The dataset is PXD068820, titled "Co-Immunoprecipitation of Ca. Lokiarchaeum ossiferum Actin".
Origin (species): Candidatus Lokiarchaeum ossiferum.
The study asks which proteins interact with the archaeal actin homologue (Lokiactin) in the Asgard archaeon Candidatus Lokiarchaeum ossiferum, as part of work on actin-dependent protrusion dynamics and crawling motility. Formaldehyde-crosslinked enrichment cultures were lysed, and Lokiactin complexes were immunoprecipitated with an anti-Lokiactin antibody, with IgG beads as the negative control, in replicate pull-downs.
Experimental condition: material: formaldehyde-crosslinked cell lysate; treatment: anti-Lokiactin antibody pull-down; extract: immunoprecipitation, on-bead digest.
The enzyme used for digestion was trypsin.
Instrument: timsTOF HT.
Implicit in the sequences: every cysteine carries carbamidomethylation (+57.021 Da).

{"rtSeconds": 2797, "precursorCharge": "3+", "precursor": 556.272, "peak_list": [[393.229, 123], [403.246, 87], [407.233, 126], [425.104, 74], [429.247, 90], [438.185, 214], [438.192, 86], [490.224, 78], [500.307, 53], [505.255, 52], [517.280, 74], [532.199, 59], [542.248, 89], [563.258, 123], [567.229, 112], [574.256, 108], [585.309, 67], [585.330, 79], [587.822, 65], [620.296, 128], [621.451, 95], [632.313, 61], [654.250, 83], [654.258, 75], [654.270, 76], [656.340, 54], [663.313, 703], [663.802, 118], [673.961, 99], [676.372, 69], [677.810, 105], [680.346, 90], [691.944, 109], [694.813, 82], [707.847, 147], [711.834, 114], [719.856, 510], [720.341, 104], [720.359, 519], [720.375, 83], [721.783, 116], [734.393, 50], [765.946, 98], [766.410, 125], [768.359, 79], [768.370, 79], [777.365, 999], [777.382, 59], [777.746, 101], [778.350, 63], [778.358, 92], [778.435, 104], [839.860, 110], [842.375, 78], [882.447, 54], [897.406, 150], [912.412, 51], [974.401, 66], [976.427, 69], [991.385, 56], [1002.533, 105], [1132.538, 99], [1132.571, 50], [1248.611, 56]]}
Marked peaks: y13 2+ = 777.365; y11 2+ = 663.313; y12 2+ 13C = 720.359; y12 2+ = 719.856; y3 = 438.185; b7 2+ = 407.233; y9 2+ = 563.258; y4 = 567.229; y13-H2O 2+ = 768.359; y5 = 654.258
Candidate: IDLSIRDSLSEMCK (firm)
Bond coverage: 8 of 13
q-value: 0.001
Protein match: Acyltransferase (NEF87_000964, A0ABY6HMD7)
Position in protein: 413-426
Taxon: Candidatus Lokiarchaeum
Neutral mass: 1665.794 Da